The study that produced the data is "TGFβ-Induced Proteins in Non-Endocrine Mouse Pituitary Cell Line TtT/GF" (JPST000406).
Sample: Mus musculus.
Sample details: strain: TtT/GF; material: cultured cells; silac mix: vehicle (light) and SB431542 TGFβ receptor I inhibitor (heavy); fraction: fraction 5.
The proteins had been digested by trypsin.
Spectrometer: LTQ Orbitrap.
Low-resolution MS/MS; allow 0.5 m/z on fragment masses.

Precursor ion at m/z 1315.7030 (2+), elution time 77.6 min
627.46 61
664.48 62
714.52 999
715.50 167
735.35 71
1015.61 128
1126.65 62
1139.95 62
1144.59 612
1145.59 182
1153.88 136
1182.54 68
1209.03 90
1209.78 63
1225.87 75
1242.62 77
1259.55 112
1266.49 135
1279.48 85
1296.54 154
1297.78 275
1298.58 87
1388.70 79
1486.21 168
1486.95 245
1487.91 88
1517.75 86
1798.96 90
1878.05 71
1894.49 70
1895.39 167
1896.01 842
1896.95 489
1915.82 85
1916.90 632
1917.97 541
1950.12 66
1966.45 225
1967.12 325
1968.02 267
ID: VPQLLIAPFK[Label:13C(6)]EEDEWDSPHIVR[Label:13C(6)]
How sure: very high
PTMs: a heavy SILAC label on K10 and a heavy SILAC label on R22 | Elemental formula: C109[13C]12H184N30O35 | Precursor error: -1.1 ppm | Intensity explained: 79% | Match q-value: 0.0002 | Source protein: Prolyl 4-hydroxylase subunit alpha-2 (P4ha2, Q60716) | Protein positions: 321-342 | Protein's organism: Mus musculus | Precursor neutral mass: 2629.391 Da | Order not shown by the fragments: P2-Q3, F9-K10, W15-D16, P18-R22
Fragment matches:
627.46  y5+
714.52  y6+
1015.61  y8+
1144.59  y9+
1259.55  y10+
1388.70  y11+
1517.75  y12+
1798.96  y14+
1896.01  y15+
1967.12  y16+
1153.88  y19++
1266.49  y21++
664.48  b6+
1486.95  b13+
1916.90  b16+
1126.65  y9-H2O+
1242.62  y10-NH3+
1878.05  y15-H2O+
1950.12  y16-NH3+
715.50  y6+ M+1
1145.59  y9+ M+1
1487.91  b13+ M+1
1896.95  y15+ M+1
1917.97  b16+ M+1
1968.02  y16+ M+1